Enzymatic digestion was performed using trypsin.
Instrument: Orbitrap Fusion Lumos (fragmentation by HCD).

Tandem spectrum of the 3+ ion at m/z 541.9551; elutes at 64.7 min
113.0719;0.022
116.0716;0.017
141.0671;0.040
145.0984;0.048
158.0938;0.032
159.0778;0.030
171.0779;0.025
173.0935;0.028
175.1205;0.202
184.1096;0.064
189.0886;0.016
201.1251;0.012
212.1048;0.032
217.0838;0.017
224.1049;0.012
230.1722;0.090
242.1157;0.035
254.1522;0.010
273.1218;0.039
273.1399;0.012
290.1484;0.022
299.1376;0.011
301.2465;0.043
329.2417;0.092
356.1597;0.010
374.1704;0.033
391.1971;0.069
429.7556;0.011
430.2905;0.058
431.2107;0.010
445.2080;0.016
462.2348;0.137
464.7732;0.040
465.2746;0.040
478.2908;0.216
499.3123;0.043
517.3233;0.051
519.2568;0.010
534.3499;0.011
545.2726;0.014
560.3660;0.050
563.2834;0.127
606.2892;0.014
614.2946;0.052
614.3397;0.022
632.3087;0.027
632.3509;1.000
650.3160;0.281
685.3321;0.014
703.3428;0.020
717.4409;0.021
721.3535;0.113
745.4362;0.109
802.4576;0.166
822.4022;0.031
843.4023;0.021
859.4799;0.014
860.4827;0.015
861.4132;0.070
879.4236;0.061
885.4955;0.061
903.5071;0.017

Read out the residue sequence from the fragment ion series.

The 3+ precursor at m/z 541.9551 corresponds to a neutral mass of 1622.843 Da.

Reading the y ions from the C-terminus, with water plus a proton (19.018) as the start:
y1 175.1205: +156.1027 = R
y2 290.1484: +115.0279 = D
y3 391.1971: +101.0487 = T
y4 462.2348: +71.0377 = A
y5 563.2834: +101.0486 = T
y6 650.3160: +87.0326 = S
y7 721.3535: +71.0375 = A
y8 822.4022: +101.0487 = T
y9 879.4236: +57.0214 = G
End of the y ladder to MH+: 744.43 = unidentified residues

b ladder as read from the N-terminus, with a proton (1.007) as the base:
b1 329.2417: +328.2344 = V with the terminal +229.16
b2 430.2905: +101.0488 = T
b3 517.3233: +87.0328 = S
b4 632.3509: +115.0276 = D
b5 745.4362: +113.0853 = L/I
b6 802.4576: +57.0214 = G
b7 903.5071: +101.0495 = T

Matched peptide: (tmt)-VTSDIGTASTATDR. Calculated mass: 1622.831 Da. The steps do not tell L from I, so the letters chosen there are not shown by the ladders.

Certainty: very strong, 99%
Fragment annotation: b(4) at 632.3509, y(6) at 650.3160, y(1) at 175.1205, b(6) at 802.4576, y(4) at 462.2348, y(5) at 563.2834, y(7) at 721.3535, b(5) at 745.4362, b(1) at 329.2417, intact tag at 230.1722, y(9)-H2O at 861.4132, y(3) at 391.1971, y(9) at 879.4236, b(7)-H2O at 885.4955, b(2) at 430.2905, b(3) at 517.3233, int. TA-CO at 145.0984, a(1) at 301.2465, b(3)-H2O at 499.3123, int. GT-H2O at 141.0671, y(2)-NH3 at 273.1218, y(3)-NH3 at 374.1704, y(1)-NH3 at 158.0938, y(8) at 822.4022, int. GT at 159.0778, int. TA at 173.0935, y(6)-H2O at 632.3087, int. TS-H2O at 171.0779, b(4)-H2O at 614.3397, y(2) at 290.1484, a(5) at 717.4409, y(7)-H2O at 703.3428, b(7) at 903.5071, int. TD at 217.0838, y(4)-NH3 at 445.2080, int. TS at 189.0886, y(5)-H2O at 545.2726, y(5)-H2O(2+) at 273.1399, y(9)-H2O(2+) at 431.2107